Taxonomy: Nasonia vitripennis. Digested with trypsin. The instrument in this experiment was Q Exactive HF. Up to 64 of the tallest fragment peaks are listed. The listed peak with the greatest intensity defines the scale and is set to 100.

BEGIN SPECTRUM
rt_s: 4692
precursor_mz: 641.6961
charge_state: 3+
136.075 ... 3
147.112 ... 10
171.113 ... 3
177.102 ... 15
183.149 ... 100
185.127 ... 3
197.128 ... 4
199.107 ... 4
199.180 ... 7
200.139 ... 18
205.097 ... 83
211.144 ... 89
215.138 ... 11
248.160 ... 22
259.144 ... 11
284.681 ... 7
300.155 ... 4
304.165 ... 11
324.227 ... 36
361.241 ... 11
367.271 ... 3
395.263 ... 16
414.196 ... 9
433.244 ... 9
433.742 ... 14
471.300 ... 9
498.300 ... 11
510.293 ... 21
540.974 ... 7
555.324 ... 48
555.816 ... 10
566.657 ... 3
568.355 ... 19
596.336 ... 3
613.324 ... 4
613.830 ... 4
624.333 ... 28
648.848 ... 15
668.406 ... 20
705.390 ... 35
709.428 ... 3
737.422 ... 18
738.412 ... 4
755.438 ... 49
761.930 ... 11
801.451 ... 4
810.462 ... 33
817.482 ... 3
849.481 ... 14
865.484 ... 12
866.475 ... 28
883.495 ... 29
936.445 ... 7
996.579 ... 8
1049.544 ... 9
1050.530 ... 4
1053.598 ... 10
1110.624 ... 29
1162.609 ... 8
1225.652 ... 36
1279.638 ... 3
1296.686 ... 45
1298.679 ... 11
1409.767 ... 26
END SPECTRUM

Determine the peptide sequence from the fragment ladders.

Converting the precursor at m/z 641.6961 (3+) to neutral mass gives 1922.066 Da.

Beginning at water plus a proton (19.018), read the y ions from the C-terminus:
y1 147.112: +128.094 = K
y2 248.160: +101.048 = T
y3 361.241: +113.081 = L/I
y4 498.300: +137.059 = H
y5 555.324: +57.024 = G
y6 668.406: +113.082 = L/I
y7 755.438: +87.032 = S
y8 883.495: +128.057 = Q
y9 996.579: +113.084 = L/I
y10 1053.598: +57.019 = G
y11 1110.624: +57.026 = G
y12 1225.652: +115.028 = D
y13 1296.686: +71.034 = A
y14 1409.767: +113.081 = L/I
The last y ion falls 513.31 short of MH+, which corresponds to a gap, not read here

b ions in order from the N-terminus, measured from a proton (1.007):
b2 205.097: +204.090 = a mass that would fit F + G
b3 304.165: +99.068 = V

From b 304.165, y 1409.767 and the neutral mass: 210.15 = a mass that would fit L/I + P

What the steps support is <204.090>V<210.15>LADGGLQSLGHLTK; they leave the rest open. Leu and Ile weigh the same, so both are written L.

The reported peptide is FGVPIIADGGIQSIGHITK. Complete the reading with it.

FG accounts for the 204.090 gap (calc. 204.090).
PI accounts for the 210.15 gap (calc. 210.137).
Whole peptide: calculated 1922.063 Da, measured 1922.066.

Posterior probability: 99%
What each peak is: 147.112 y1 | 171.113 int GI | 177.102 a2 | 183.149 int PI-CO | 185.127 int IA | 197.128 int VP | 205.097 b2 | 211.144 int PI | 215.138 int IT | 248.160 y2 | 300.155 int IAD | 304.165 b3 | 324.227 int PII | 361.241 y3 | 395.263 int PIIA | 433.244 y8-H2O++ | 433.742 y8-NH3++ | 498.300 y4 | 510.293 int PIIAD | 555.324 y5 | 555.816 y11++ | 613.324 y12++ | 613.830 y12++ isotope | 648.848 y13++ | 668.406 y6 | 705.390 y14++ | 737.422 y7-H2O | 738.412 y7-NH3 | 755.438 y7 | 761.930 y15++ | 801.451 y16-H2O++ | 810.462 y16++ | 865.484 y8-H2O | 866.475 y8-NH3 | 883.495 y8 | 996.579 y9 | 1053.598 y10 | 1110.624 y11 | 1225.652 y12 | 1296.686 y13 | 1409.767 y14